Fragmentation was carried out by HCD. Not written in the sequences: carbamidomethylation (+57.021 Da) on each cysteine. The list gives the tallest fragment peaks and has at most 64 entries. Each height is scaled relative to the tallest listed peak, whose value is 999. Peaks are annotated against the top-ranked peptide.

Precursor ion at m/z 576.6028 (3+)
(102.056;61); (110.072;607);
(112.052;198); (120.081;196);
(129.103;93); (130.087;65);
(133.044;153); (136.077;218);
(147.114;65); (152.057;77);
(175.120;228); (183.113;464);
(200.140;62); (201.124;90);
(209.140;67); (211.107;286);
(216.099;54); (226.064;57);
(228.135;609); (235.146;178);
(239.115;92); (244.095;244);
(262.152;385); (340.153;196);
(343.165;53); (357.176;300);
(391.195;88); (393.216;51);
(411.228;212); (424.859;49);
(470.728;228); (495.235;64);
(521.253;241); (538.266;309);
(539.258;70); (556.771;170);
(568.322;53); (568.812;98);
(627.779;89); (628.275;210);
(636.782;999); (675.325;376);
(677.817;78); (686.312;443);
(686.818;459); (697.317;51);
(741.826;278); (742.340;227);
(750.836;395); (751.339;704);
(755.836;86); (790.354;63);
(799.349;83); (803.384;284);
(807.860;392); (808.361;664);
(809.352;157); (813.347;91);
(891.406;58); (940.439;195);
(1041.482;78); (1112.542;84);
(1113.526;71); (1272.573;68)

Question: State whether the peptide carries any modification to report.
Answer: Yep: deamidation on Q3.

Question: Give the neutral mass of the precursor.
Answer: That works out to 1726.787 Da: (m/z − 1.00728) × 3.

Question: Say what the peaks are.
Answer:
175.120 → y1
262.152 → y2
391.195 → y3
538.266 → y4
675.325 → y5
803.384 → y6
940.439 → y7
470.728 → y7++
1041.482 → y8
521.253 → y8++
1112.542 → y9
556.771 → y9++
1272.573 → y10
636.782 → y10++
686.312 → y11++
750.836 → y12++
807.860 → y13++
228.135 → b2
357.176 → b3
627.779 → y10-H2O++
628.275 → y10-NH3++
741.826 → y12-H2O++
799.349 → y13-NH3++
211.107 → b2-NH3
340.153 → b3-NH3
200.140 → a2
216.099 → internal NQ(deam)-CO
239.115 → internal TH
244.095 → internal NQ(deam)
343.165 → internal NQ(deam)V
102.056 → Imm-E
110.072 → Imm-H
120.081 → Imm-F
133.044 → Imm-C(cam)
686.818 → y11++ M+1
751.339 → y12++ M+1
808.361 → y13++ M+1

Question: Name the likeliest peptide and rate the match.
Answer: LNQ(deam)VCATHQHFESR - very high, 99%

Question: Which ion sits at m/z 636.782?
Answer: It is y10++ at m/z 636.782: the last 10 residues (CATHQHFESR), charge 2+.

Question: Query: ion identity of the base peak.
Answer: m/z 636.782 is due to y10++, that is, the last 10 residues (CATHQHFESR), charge 2+.